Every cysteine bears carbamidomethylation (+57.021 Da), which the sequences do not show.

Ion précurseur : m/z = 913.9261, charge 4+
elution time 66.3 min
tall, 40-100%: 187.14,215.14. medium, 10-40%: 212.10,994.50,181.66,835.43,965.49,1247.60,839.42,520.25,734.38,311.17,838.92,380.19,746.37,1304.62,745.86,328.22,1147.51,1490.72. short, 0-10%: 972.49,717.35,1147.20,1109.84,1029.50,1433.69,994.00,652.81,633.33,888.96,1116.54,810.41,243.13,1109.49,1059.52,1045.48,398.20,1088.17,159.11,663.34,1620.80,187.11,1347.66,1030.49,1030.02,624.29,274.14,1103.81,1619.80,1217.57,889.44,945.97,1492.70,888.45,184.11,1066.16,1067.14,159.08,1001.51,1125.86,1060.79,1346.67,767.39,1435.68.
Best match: not identified

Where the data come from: Sample from Mus musculus. Protein cleavage by trypsin. Instrument used: Orbitrap Eclipse. Fragmentation used: HCD.